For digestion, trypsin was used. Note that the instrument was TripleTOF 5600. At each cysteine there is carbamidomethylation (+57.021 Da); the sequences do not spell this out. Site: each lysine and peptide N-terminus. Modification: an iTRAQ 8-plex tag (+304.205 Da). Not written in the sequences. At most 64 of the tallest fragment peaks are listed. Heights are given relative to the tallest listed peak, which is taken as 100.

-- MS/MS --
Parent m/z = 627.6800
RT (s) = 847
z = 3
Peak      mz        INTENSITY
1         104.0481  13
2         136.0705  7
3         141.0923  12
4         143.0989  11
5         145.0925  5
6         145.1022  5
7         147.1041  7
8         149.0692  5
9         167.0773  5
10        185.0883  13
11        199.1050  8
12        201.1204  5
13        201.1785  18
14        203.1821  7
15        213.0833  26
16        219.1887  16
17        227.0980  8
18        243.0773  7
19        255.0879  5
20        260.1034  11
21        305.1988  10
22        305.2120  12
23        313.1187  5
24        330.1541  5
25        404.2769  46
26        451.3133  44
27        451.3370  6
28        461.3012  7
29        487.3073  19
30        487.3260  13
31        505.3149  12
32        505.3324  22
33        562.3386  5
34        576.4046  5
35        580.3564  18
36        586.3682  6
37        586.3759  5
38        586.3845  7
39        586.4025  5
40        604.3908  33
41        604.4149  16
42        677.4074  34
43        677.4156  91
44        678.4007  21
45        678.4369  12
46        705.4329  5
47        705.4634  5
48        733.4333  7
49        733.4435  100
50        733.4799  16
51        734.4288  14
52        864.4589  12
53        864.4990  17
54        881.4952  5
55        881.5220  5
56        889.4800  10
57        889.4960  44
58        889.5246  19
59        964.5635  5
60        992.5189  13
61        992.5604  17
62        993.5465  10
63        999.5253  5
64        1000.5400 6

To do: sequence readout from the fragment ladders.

The precursor's neutral mass is 1880.018 Da, given m/z 627.6800 and charge 3+.

The y ions, taken from the C-terminus, build up from water plus a proton (19.018):
y1 451.3133: +432.2955 = K(+304.21)
y2 580.3564: +129.0431 = E
y3 677.4156: +97.0592 = P
y5 889.4960: +212.0804 = a mass that would fit D + P
Gap from the last y ion to MH+: 991.53 = a gap, not read here

b ions, from the N-terminus, starting at a proton (1.007):
b1 404.2769: +403.2696 = V with the terminal +304.21
b2 505.3324: +101.0555 = T
b3 604.3908: +99.0584 = V
b4 733.4435: +129.0527 = E

Joining the ladders at b 733.4435 and y 889.4960: 259.09 = a mass that would fit C(+57.02) + V, or M + Q

Combined: VTVE[259.09][212.0804]PEK. These steps give only the mass of each gap.

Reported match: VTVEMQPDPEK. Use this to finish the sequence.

259.09 Da is MQ, whose residues add up to 259.099.
212.0804 Da is PD, whose residues add up to 212.080.
The whole peptide comes to 1880.017 Da, against 1880.018 measured.

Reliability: 0.99
Matched peaks:
- 451.3133: y(1)+
- 580.3564: y(2)+
- 677.4156: y(3)+
- 889.4960: y(5)+
- 404.2769: b(1)+
- 505.3324: b(2)+
- 604.3908: b(3)+
- 733.4435: b(4)+
- 999.5253: y(6)-H2O+
- 1000.5400: y(6)-NH3+
- 487.3260: b(2)-H2O+
- 586.3845: b(3)-H2O+
- 576.4046: a(3)+
- 260.1034: internal MQ
- 305.2120: whole tag